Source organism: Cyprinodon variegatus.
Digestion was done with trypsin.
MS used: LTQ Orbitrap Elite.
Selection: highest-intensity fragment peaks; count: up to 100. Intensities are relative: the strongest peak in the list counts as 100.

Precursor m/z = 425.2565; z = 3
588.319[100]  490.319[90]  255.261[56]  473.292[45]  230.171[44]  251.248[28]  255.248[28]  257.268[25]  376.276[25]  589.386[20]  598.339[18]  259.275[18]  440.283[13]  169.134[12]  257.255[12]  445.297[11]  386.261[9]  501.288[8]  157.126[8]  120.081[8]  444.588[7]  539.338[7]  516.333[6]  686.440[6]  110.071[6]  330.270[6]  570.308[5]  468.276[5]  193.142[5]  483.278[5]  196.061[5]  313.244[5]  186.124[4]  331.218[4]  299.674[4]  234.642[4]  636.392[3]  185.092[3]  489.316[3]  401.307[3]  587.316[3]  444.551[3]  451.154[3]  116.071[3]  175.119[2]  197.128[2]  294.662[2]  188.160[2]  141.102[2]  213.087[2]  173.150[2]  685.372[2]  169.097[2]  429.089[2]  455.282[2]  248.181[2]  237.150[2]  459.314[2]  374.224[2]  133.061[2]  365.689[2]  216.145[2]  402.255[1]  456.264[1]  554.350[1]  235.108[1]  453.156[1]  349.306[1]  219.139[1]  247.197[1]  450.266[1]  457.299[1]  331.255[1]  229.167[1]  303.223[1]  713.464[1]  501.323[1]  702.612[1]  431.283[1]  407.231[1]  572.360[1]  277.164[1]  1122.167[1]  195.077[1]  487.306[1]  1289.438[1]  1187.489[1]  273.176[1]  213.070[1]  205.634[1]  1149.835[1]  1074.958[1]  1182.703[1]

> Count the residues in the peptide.
7 residues in total.

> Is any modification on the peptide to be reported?
Yes, the peptide carries a TMT 6/10/11-plex tag on K2 and a TMT 6/10/11-plex tag on K7.

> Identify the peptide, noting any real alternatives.
DK[TMT6plex]DPVNK[TMT6plex]
Estimated confidence: 95%
Also possible: -

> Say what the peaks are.
ion	m/z
b3	588.32
y2	490.32
b2	473.29
tag ion	230.17
y1	376.28
y3	589.39
int. PV-CO	169.13
a2	445.30
y4	686.44
b3-H2O	570.31
int. DP-CO	185.09
int. PV	197.13
b3 2+	294.66
int. DP	213.09
b4	685.37
b2-H2O	455.28
b2 2+	237.15
b2-NH3	456.26
y3-NH3	572.36